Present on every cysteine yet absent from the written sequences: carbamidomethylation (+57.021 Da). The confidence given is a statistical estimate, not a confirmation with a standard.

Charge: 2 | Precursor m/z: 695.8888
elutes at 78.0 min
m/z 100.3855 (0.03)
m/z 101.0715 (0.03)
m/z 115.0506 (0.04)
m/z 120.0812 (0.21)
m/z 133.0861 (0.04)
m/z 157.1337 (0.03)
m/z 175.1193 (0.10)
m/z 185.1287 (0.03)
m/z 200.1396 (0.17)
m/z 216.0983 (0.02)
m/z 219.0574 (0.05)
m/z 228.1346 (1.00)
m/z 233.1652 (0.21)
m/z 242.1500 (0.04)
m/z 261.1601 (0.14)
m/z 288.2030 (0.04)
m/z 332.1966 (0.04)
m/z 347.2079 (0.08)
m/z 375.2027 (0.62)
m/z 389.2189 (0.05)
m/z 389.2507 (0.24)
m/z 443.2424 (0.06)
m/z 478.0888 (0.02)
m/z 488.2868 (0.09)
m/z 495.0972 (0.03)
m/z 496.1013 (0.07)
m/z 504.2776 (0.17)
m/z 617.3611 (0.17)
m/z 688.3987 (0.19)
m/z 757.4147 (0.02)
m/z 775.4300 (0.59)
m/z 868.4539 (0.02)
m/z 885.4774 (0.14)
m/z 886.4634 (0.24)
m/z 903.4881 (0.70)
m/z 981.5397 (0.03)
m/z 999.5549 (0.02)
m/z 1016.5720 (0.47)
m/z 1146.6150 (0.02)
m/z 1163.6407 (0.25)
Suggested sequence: (carb)-AIFIQSAIDTLR
How sure: highly likely, 85%
Alternative assignments: none close
Modified residues: carbamylation on the N-terminus; Monoisotopic mass: 1389.7616 Da; Error: +1.0 ppm; Cleavages seen: 11 of 11; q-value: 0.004; Stretches of unproven order: none
Peak assignments: 228.1346 = b2 | 903.4881 = y8 | 375.2027 = b3 | 775.4300 = y7 | 1016.5720 = y9 | 1163.6407 = y10 | 886.4634 = y8-17 | 389.2507 = y3 | 120.0812 = imm F | 233.1652 = internal IF-28 | 688.3987 = y6 | 617.3611 = y5 | 200.1396 = a2 | 504.2776 = y4 | 261.1601 = internal IF | 885.4774 = y8-18 | 175.1193 = y1 | 488.2868 = b4 | 347.2079 = a3 | 443.2424 = y8-18^2 | 389.2189 = internal FIQ | 242.1500 = internal IQ | 288.2030 = y2 | 115.0506 = b1 | 185.1287 = internal AI | 157.1337 = internal AI-28 | 101.0715 = imm Q | 757.4147 = y7-18 | 1146.6150 = y10-17 | 999.5549 = y9-17 | 216.0983 = internal QS

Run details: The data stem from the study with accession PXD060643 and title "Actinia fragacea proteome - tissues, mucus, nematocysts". The sample derives from Actinia fragacea. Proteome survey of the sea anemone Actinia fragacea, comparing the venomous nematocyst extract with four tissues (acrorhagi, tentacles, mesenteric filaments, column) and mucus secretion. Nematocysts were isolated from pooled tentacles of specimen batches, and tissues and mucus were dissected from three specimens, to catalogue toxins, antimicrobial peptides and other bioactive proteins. Recorded for this sample: extract: SDT buffer protein extract, trypsin digest. Enzymatic digestion was performed using trypsin. Recorded with HCD fragmentation (instrument: Q Exactive HF).